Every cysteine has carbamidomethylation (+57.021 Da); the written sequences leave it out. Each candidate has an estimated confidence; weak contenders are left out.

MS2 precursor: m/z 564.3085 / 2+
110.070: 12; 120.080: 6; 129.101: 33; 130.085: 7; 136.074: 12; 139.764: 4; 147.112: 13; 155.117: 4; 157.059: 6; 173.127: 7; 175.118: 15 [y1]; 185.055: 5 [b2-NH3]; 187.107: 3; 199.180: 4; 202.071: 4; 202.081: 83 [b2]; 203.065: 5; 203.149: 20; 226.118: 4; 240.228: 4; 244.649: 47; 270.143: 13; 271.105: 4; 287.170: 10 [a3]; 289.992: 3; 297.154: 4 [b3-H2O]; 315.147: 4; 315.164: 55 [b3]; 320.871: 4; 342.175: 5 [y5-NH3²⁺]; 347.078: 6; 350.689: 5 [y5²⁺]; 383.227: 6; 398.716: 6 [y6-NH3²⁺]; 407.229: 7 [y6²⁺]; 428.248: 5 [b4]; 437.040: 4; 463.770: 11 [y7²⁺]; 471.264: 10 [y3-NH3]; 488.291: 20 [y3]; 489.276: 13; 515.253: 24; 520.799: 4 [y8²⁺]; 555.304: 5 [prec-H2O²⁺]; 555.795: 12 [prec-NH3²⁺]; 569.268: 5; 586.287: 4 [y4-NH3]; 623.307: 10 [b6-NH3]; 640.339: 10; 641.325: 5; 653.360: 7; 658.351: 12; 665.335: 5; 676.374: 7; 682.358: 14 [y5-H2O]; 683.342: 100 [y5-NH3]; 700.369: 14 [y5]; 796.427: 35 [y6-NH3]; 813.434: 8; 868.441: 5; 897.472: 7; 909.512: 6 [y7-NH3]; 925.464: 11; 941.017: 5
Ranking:
  SNILPDR[Dimethyl]ER: moderate
  SNILPDRER[Dimethyl]: very weak
From protein: arginine deiminase (Fjoh_0366, A5FN10)
Organism: Flavobacterium johnsoniae
Measured neutral mass: 1126.602 Da

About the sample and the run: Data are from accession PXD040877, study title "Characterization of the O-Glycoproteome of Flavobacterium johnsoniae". The sample was taken from Flavobacterium johnsoniae UW101. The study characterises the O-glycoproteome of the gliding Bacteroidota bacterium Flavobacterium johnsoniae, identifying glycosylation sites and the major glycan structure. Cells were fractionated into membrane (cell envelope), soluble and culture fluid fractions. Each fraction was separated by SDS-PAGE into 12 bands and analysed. Recorded for this sample: strain: UW101; material: soluble fraction; extract: SDS-PAGE gel bands, trypsin digest. Enzyme used for proteolysis: trypsin. Instrument: Orbitrap Fusion Lumos.